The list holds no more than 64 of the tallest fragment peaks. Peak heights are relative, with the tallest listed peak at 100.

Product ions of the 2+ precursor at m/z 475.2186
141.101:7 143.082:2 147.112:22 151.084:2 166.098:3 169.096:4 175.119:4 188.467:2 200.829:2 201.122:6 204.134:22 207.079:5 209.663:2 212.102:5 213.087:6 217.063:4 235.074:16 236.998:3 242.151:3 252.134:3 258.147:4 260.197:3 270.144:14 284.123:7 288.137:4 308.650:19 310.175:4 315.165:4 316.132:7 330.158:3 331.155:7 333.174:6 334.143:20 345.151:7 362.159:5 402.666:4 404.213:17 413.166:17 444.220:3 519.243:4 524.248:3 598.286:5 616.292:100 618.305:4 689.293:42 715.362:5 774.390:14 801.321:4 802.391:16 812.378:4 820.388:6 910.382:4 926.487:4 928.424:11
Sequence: M(ox)SVPDAEGK (very strong, 99%)
Chemical formula: C38H64N10O16S; Matched intensity: 63%; Bonds covered: 8 of 8; Source protein: Methionine--tRNA ligase (metG, Q6MMA3)
Matched peaks: 147.11: y(1), 204.13: y(2), 207.08: a(2), 213.09: int PD, 217.06: b(2)-H2O, 235.07: b(2), 270.14: b(3)-CH4SO, 284.12: int PDA, 308.65: y(6)^2, 315.17: y(3)-H2O, 316.13: b(3)-H2O, 333.17: y(3), 334.14: b(3), 404.21: y(4), 413.17: int PDAE, 519.24: y(5), 598.29: y(6)-H2O, 616.29: y(6), 715.36: y(7), 802.39: y(8)

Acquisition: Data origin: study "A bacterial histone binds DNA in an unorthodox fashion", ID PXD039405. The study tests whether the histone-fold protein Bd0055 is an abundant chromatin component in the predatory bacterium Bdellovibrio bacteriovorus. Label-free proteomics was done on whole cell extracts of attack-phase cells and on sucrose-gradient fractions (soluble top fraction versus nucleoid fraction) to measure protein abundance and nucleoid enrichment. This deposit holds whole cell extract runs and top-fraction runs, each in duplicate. Sample details: organism: Bdellovibrio bacteriovorus; material: cells; extract: whole cell extract; method: Q Exactive, HCD, 120 min gradient. The peptides result from digestion with trypsin. Spectra were acquired by HCD fragmentation.